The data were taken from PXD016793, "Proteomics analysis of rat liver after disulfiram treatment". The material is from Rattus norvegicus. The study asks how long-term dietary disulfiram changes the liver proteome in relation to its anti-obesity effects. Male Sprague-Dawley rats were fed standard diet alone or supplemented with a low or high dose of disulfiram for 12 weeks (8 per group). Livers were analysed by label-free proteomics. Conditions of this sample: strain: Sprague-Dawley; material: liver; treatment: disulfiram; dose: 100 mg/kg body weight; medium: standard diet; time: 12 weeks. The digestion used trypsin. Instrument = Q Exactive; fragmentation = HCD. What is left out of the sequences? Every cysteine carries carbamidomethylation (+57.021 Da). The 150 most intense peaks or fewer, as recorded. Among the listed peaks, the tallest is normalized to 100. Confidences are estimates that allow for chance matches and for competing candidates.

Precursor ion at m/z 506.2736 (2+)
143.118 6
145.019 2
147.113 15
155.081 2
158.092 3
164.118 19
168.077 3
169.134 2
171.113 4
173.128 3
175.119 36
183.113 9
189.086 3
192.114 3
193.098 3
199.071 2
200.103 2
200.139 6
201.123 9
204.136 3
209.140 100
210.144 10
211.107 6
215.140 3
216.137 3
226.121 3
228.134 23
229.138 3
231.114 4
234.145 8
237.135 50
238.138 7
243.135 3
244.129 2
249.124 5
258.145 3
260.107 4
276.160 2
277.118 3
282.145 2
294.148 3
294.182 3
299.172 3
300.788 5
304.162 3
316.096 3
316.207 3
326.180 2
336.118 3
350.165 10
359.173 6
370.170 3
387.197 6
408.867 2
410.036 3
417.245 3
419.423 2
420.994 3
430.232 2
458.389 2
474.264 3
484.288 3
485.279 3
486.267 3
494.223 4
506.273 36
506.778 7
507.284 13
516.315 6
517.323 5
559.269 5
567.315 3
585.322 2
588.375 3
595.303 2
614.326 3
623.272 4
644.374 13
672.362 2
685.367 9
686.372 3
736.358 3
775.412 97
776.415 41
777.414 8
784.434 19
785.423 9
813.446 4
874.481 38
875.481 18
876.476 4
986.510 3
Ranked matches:
1. HVMQVLER, probability 99%
Molecular formula: C43H74N14O12S
Mass error: -0.5 ppm
Share of listed intensity explained: 65%
Backbone bonds with an ion: 7 of 7
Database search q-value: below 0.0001
Source protein: Required for meiotic nuclear division 1 homolog (Rmnd1, E9PU34)
Location: 247-254
Species: Rattus norvegicus
Observed mass: 1010.533 Da
Annotated peaks: 158.092 = y1-17 | 175.119 = y1 | 200.139 = int QV-28 | 209.140 = a2 | 210.144 = a2 13C | 215.140 = int LE-28 | 228.134 = int QV | 229.138 = int QV 13C | 237.135 = b2 | 238.138 = b2 13C | 243.135 = int LE | 260.107 = int MQ | 304.162 = y2 | 350.165 = b3-18 | 359.173 = int VMQ | 417.245 = y3 | 506.273 = precursor^2+ | 506.778 = precursor^2+ 13C | 516.315 = y4 | 595.303 = b5 | 644.374 = y5 | 775.412 = y6 | 776.415 = y6 13C | 777.414 = y6 13C2 | 874.481 = y7 | 875.481 = y7 13C | 876.476 = y7 13C2